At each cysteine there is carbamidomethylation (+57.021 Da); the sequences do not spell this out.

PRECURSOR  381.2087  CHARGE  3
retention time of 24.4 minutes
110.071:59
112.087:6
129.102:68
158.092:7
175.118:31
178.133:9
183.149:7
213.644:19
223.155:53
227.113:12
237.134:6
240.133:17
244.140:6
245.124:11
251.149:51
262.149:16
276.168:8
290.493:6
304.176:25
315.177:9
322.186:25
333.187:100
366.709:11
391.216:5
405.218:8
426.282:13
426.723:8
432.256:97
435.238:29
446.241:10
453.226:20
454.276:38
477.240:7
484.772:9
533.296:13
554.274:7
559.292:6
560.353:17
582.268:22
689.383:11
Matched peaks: 333.187 [y3]; 432.256 [y4]; 110.071 [imm H]; 223.155 [a2]; 251.149 [b2]; 175.118 [y1]; 322.186 [b3]; 304.176 [b3-H2O]; 582.268 [b5]; 453.226 [b4]; 560.353 [y5]; 262.149 [y2]; 227.113 [b4 2+]; 689.383 [y6]; 245.124 [y2-NH3]; 446.241 [y8 2+]; 315.177 [y3-H2O]; 405.218 [b7 2+]; 158.092 [y1-NH3]; 554.274 [a5]; 112.087 [imm R-NH3]; 244.140 [y2-H2O]
What it could be:
- HIAMEKVASR	0.99
Mass error: -2.7 ppm | Measured neutral mass: 1140.604 Da | Order not shown by the fragments: H1-I2

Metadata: Sampled organism(s): Homo sapiens. Enzyme used for proteolysis: trypsin. The fragments were produced by HCD.